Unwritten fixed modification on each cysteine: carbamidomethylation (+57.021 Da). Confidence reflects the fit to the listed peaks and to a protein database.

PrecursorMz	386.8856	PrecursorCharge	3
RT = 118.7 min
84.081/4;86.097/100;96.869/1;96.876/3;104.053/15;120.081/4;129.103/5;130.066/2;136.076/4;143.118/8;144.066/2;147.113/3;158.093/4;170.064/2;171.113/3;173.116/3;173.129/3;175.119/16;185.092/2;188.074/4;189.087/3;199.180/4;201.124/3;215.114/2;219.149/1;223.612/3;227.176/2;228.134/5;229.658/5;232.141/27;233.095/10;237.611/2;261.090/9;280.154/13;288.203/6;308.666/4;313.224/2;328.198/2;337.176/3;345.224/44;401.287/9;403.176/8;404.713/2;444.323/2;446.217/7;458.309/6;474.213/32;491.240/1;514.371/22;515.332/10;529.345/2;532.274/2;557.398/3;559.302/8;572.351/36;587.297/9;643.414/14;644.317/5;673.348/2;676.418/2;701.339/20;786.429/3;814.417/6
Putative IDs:
- MRDAIGGLIGR - near certain
Chemical formula: C48H87N17O14S; Theoretical neutral mass: 1157.6339 Da; Bonds covered: 8 of 10; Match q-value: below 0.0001
Peak labels: 175.119 y1, 232.141 y2, 345.224 y3, 173.116 y3++, 458.309 y4, 229.658 y4++, 515.332 y5, 572.351 y6, 403.176 b3, 474.213 b4, 237.611 b4++, 587.297 b5, 644.317 b6, 701.339 b7, 814.417 b8, 158.093 y1-NH3, 215.114 y2-NH3, 328.198 y3-NH3, 446.217 a4, 559.302 a5, 673.348 a7, 786.429 a8, 143.118 internal IG-CO, 171.113 internal IG, 199.180 internal LI-CO, 227.176 internal LI, 228.134 internal IGG, 86.097 imm L/I, 104.053 imm M

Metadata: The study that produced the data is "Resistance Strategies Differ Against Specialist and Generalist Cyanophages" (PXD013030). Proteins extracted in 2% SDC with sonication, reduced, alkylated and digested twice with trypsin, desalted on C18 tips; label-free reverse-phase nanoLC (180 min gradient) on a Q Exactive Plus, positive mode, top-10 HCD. Conditions of this sample: organism: Synechococcus; treatment: cyanophage infection. Peptides were produced with trypsin as the protease. Peptides were fragmented with HCD.